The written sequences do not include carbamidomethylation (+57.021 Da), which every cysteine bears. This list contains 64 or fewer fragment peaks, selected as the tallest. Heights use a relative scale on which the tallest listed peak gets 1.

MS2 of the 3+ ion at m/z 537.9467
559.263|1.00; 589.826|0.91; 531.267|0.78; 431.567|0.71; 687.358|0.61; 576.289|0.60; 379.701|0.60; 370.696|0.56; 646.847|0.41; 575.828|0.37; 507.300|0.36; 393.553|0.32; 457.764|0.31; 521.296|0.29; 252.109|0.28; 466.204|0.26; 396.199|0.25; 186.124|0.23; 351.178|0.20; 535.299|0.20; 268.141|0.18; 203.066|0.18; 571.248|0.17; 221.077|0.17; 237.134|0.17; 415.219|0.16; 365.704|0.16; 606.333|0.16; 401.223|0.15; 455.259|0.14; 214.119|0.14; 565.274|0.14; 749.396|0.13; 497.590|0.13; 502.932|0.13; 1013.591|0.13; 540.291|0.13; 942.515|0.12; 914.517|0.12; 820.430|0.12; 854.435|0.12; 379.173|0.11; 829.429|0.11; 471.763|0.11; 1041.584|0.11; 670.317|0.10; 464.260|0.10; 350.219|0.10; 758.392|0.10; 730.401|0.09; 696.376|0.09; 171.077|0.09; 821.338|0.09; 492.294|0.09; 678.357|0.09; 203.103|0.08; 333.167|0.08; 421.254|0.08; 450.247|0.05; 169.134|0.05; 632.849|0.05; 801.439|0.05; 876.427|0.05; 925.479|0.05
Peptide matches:
#1 [-17.0265]-QRAGYKAAIVHNVDS 99%
Formula: C70H110N22O22
Error: +1.1 ppm
Matched intensity: 65%
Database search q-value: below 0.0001
Protein match: E3 ubiquitin-protein ligase RNF13 (Rnf13, O54965)
Taxon: Mus musculus
Stretches of unproven order: Q1-R2, A3-G4, D14-S15
Assigned peaks:
y2: 221.077
y5: 571.248
y6: 670.317
y8: 854.435
y9: 925.479
b2: 268.141
b4: 396.199
b5: 559.263
b6: 687.358
b7: 758.392
b7++: 379.701
b8: 829.429
b8++: 415.219
b9: 942.515
b9++: 471.763
b10: 1041.584
b10++: 521.296
b11++: 589.826
b12++: 646.847
b13++: 696.376
y2-H2O: 203.066
b4-NH3: 379.173
b7-H2O++: 370.696
a5: 531.267
a7: 730.401
a8: 801.439
a9: 914.517
a10: 1013.591
int(NV-CO): 186.124
int(NV): 214.119
int(VH): 237.134
int(HN): 252.109
int(IVH): 350.219
int(VHN): 351.178
int(AIVH): 421.254
int(VHNV): 450.247
int(IVHN): 464.260
int(HNVD): 466.204

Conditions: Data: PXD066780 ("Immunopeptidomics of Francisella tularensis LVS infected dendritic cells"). MHC-II (I-Ab) complexes were immunoprecipitated with Y-3P antibody, acid-eluted and cleaned by SCX and C18 solid-phase extraction. Bacterial pellets were lysed in SDC and digested with Lys-C/trypsin. Nano-LC C18 reversed phase with positive-mode HCD DDA on a Q Exactive. Digestion: none; peptides measured without protease treatment. The mass spectrometer was Q Exactive.